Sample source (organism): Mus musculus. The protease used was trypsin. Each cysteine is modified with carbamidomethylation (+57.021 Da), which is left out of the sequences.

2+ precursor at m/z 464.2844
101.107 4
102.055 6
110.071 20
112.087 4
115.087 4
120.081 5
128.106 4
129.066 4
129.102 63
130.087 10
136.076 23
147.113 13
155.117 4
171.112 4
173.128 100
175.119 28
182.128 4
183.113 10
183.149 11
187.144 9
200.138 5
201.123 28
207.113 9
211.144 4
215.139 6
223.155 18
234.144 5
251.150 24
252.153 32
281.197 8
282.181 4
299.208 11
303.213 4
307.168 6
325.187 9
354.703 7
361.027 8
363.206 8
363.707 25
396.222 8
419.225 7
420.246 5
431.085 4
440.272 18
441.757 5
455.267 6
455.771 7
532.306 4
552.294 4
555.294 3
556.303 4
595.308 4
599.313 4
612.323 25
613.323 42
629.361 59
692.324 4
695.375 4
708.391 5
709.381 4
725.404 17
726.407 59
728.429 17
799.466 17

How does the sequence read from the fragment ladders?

Since the precursor at m/z 464.2844 has charge 2+, its neutral mass is 926.554 Da.

In the y series, reading runs from the C-terminus and begins at water plus a proton (19.018):
y1 147.113: +128.095 = K
y2 234.144: +87.031 = S
y4 419.225: +185.081 = a gap that may be A + N, or G + Q (this step gives no order)
y5 532.306: +113.081 = L/I
y6 629.361: +97.055 = P
y7 728.429: +99.068 = V
y8 799.466: +71.037 = A
Gap between the last y ion and the whole peptide (MH+): 128.10 = K

For the b series, read from the N-terminus and start from a proton (1.007):
b2 200.138: +199.131 = a gap that may be A + K (this step gives no order)
b3 299.208: +99.070 = V

Reading, N- to C-terminus: KAVPL{185.081}SK (unresolved stretches are given as masses). L stands for leucine or isoleucine, which have the same mass.

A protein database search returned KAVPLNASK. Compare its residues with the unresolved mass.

NA weighs 185.080, for the gap of 185.081.
Its calculated mass is 926.555 Da, and the precursor gives 926.554.

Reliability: 99%
Peak identities: a1 at 101.107, y1-18 at 129.102, y1-17 at 130.087, y1 at 147.113, b2-18 at 182.128, b2-17 at 183.113, b2 at 200.138, y2 at 234.144, b3-18 at 281.197, b3-17 at 282.181, b3 at 299.208, internal PLN at 325.187, internal PLNA at 396.222, y4 at 419.225, parent-17^2 at 455.771, y5 at 532.306, y6 at 629.361, y7 at 728.429, y8 at 799.466